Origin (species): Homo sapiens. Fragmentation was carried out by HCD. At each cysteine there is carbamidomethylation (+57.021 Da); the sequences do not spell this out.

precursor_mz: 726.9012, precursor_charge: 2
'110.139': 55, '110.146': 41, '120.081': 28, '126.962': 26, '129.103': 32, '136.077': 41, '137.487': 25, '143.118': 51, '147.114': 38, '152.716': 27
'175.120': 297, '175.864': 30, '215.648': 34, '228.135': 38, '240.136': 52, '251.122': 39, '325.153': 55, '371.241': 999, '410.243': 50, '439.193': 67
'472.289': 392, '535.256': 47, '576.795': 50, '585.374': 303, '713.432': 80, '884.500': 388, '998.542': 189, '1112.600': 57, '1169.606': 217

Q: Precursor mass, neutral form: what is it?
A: Taking the proton mass 1.00728 off the m/z and then multiplying by 2 gives 1451.788 Da.

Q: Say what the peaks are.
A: a2 at 143.118, y1 at 175.120, int. GLG at 228.135, y3 at 371.241, y4 at 472.289, y11-17(2+) at 576.795, y5 at 585.374, y6 at 713.432, y8 at 884.500, y9 at 998.542, y11 at 1169.606

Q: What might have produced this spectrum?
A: LGLGNNGNQLTPVR
How sure: almost certain, 99%

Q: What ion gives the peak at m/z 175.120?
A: At m/z 175.120 the ion is y1, which denotes the last residue (R), charge 1+.